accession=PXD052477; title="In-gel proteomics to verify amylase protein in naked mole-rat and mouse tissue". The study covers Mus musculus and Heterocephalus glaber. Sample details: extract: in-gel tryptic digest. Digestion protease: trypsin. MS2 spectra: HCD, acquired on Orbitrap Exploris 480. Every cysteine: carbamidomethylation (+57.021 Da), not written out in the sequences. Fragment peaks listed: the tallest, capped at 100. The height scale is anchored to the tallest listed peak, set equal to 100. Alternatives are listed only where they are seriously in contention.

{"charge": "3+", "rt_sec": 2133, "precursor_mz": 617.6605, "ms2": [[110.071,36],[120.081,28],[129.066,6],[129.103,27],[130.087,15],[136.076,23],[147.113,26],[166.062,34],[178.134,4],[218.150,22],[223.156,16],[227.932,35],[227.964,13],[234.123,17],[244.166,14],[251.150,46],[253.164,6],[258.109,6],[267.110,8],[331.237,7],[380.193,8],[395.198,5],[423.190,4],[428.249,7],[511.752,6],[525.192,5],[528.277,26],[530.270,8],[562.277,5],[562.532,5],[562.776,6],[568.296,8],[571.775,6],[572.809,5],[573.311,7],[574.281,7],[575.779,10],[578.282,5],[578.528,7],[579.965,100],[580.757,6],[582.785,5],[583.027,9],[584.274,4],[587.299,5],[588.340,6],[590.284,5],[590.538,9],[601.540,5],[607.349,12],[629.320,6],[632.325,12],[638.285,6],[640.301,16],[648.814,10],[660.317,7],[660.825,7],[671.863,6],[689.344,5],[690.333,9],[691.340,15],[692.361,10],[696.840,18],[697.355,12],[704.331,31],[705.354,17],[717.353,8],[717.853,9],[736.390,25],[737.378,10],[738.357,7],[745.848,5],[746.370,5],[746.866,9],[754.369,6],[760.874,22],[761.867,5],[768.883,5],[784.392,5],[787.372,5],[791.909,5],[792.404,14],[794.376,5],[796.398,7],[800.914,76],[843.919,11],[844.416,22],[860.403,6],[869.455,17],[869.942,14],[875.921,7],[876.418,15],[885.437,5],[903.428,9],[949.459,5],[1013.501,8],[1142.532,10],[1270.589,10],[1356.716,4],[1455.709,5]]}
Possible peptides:
* IHEEEVRELQEQLAK [firm, 99%]
Chemical formula: C79H131N23O28; Calculated monoisotopic mass: 1849.9534 Da; Mass error: +3.4 ppm; Share of listed intensity explained: 47%; Precursor neutral mass: 1849.960 Da; Residues the ladder does not order: V6-E8
Fragment annotation: 579.965: y14+++, 800.914: y13++, 251.150: b2+, 110.071: imm H, 129.103: y1-H2O+, 147.113: y1+, 736.390: y12++, 218.150: y2+, 760.874: b12++, 844.416: b14-NH3++, 696.840: b11++, 869.455: y14++, 223.156: a2+, 130.087: y1-NH3+, 876.418: b7-NH3+, 792.404: y13-NH3++, 607.349: y10++, 632.325: b10++, 843.919: b14-H2O++, 380.193: b3+, 568.296: b9++, 331.237: y3+, 511.752: b8++, 638.285: b5+, 671.863: y11++, 588.340: y5+, 791.909: y13-H2O++, 525.192: int HEEE